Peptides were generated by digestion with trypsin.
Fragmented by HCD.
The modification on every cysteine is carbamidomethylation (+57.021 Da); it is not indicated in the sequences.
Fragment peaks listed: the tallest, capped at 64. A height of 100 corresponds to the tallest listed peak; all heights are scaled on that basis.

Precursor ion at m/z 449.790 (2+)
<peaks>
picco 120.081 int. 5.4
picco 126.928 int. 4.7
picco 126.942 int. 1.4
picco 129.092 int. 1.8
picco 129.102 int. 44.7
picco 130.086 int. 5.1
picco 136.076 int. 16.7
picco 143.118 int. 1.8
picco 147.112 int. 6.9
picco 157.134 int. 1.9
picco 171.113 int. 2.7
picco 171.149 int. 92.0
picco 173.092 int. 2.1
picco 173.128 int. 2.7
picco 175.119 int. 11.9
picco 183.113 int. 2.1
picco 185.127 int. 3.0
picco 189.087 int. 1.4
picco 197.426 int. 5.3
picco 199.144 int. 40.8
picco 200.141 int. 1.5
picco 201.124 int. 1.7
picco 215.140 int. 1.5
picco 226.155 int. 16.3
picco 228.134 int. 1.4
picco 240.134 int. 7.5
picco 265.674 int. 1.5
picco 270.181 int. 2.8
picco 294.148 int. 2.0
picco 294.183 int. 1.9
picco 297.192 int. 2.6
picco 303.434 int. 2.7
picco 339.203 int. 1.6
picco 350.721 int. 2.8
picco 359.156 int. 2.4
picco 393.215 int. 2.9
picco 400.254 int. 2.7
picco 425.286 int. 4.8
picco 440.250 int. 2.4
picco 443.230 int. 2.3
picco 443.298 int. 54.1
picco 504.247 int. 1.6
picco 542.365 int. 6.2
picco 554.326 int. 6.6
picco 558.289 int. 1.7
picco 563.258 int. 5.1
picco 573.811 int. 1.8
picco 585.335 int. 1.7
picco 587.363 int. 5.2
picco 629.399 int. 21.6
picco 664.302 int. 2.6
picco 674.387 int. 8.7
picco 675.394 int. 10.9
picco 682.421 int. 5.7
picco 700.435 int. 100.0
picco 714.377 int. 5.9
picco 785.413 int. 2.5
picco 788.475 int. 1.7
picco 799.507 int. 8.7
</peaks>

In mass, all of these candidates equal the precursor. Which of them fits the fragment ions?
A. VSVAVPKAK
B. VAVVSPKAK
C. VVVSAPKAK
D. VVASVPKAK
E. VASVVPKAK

D, peptide VVASVPKAK. b and y ions matched in the spectrum: 5 for A, 7 for B, 7 for C, 10 for D and 6 for E.

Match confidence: 99%
Fragment annotation: {"129.102": "y(1)-H2O", "130.086": "y(1)-NH3", "143.118": "VA-CO internal", "147.112": "y(1)", "171.113": "VA internal", "171.149": "a(2)", "199.144": "b(2)", "200.141": "y(2)-H2O", "201.124": "y(2)-NH3", "226.155": "PK internal", "270.181": "b(3)", "297.192": "PKA internal", "339.203": "b(4)-H2O", "350.721": "y(7)++", "400.254": "y(8)++", "425.286": "y(4)-H2O", "443.298": "y(4)", "542.365": "y(5)", "629.399": "y(6)", "682.421": "y(7)-H2O", "700.435": "y(7)", "799.507": "y(8)"}